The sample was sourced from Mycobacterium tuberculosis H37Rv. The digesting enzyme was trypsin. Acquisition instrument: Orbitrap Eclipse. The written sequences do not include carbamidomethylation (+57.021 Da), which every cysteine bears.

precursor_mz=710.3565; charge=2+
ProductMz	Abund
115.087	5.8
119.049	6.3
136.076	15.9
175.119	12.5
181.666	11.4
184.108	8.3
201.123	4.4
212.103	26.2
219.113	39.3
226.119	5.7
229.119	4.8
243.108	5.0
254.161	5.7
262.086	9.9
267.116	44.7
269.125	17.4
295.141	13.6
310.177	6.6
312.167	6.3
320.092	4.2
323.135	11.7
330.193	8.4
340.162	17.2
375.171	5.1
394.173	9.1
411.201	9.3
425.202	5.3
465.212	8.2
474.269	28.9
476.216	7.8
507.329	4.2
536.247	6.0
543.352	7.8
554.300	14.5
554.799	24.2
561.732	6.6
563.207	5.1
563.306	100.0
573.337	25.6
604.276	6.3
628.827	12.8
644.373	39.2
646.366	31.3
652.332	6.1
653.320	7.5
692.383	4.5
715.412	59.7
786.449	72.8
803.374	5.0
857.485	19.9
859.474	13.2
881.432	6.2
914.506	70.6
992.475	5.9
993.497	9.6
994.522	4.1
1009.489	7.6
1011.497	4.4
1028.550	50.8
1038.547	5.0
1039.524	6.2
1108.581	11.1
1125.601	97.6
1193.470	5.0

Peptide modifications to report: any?
Nope.

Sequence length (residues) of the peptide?
Length: 14 residues.

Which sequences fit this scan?
1. YMPNGAAAAVGLER [confident, 99%]

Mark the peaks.
136.08 → imm(Y)
175.12 → y1
184.11 → internal PN-CO
212.10 → internal PN
243.11 → internal NGA
267.12 → a2
269.13 → internal PNG
340.16 → internal PNGA
411.20 → internal PNGAA
474.27 → y4
554.30 → y12-H2O 2+
563.31 → y12 2+
573.34 → y5
628.83 → y13 2+
644.37 → y6
715.41 → y7
786.45 → y8
857.49 → y9
914.51 → y10
1028.55 → y11
1108.58 → y12-NH3
1125.60 → y12

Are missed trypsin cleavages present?
Zero.

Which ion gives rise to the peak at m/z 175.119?
Peak m/z 175.119 -> y1: the last residue (R), charge 1+.